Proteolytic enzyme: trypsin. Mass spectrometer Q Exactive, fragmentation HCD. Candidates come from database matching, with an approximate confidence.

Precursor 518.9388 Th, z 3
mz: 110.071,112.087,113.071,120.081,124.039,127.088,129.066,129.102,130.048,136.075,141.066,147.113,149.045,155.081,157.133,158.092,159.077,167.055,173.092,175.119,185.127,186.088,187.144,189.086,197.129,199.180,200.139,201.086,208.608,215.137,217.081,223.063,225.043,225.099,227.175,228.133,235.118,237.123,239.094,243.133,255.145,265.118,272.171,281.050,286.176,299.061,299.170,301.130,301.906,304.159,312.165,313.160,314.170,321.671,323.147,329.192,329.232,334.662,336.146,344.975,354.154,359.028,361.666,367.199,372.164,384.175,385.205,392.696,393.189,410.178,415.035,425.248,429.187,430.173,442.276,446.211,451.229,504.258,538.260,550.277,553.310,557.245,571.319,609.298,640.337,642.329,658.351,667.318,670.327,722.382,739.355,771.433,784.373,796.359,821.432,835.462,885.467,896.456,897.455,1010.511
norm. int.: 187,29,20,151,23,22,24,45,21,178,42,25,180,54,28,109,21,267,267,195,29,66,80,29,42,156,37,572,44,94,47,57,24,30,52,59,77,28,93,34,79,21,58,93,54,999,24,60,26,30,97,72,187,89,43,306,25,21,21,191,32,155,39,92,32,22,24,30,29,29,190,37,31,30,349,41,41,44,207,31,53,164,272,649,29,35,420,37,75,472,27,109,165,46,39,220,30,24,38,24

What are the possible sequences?
FSHGQINLSELGPR
Match confidence: 0.99

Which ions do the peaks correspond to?
immonium H	110.071
immonium R-NH3	112.087
immonium F	120.081
y1-NH3	158.092
y1	175.119
y2-NH3	255.145
y2	272.171
int(GQI)	299.170
y3-NH3	312.165
int(HGQ)	323.147
y3	329.192
b3-H2O	354.154
b3	372.164
b7-NH3 2+	384.175
int(SHGQ)	410.178
y4-NH3	425.248
b4	429.187
y4	442.276
y5-H2O	553.310
b5	557.245
y5	571.319
y6-H2O	640.337
y6	658.351
b6	670.327
y7	771.433
b7	784.373
y8	885.467
b8	897.455

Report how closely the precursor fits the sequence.
-0.3 ppm, based on a calculated m/z of 518.9390.

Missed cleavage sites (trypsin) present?
Zero.

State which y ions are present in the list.
y1, y2, y3, y4, y5, y6, y7 and y8.

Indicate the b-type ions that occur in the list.
b3, b4, b5, b6, b7 and b8.